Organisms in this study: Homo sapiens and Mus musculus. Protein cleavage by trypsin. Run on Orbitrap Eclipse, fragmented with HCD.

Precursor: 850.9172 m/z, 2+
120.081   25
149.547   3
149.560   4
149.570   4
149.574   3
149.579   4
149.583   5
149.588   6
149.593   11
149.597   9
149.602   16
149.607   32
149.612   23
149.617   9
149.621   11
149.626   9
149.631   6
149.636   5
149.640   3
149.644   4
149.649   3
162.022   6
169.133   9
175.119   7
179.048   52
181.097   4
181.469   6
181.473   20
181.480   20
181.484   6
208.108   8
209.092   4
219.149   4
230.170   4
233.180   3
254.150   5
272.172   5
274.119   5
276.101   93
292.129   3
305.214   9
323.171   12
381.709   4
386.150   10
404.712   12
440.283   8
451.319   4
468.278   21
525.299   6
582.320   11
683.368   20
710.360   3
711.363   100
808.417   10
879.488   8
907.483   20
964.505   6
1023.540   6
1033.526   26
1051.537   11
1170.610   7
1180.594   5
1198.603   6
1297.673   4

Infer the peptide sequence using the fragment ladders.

The 2+ precursor ion, m/z 850.9172, has neutral mass 1699.820 Da.

Start at 1.007 (a proton) and follow the b series from the N-terminus:
b1 468.278: +467.271 = Y with the terminal +304.21
b2 525.299: +57.021 = G
b3 582.320: +57.021 = G
b4 711.363: +129.043 = E
b5 808.417: +97.054 = P
b6 907.483: +99.066 = V
b7 964.505: +57.022 = G
b8 1051.537: +87.032 = S
b9 1198.603: +147.066 = F
b10 1297.673: +99.070 = V
Between the last b ion and the whole peptide (MH+ - H2O): 385.14 = a stretch that the mass alone does not identify

From these steps alone: [TMTpro]-YGGEPVGSFV[gap 385.14].

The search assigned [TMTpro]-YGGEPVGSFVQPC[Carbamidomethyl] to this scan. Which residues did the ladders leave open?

The gap of 385.14 is QPC[Carbamidomethyl], calculated 385.142.
Whole peptide: calculated 1699.820 Da, measured 1699.820.

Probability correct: 99%
Peak annotations: b4 = 711.36; y2 = 276.10; y1 = 179.05; b8-H2O = 1033.53; imm(F) = 120.08; b1 = 468.28; a4 = 683.37; b6 = 907.48; b3 = 582.32; b8 = 1051.54; b5 = 808.42; y3-H2O = 386.15; whole tag = 305.21; a1 = 440.28; a6 = 879.49; a9 = 1170.61; b9 = 1198.60; b2 = 525.30; a8 = 1023.54; b7 = 964.51; b9-H2O = 1180.59; internal-PVG = 254.15; internal-GSF-H2O = 274.12; b10 = 1297.67; internal-GSF = 292.13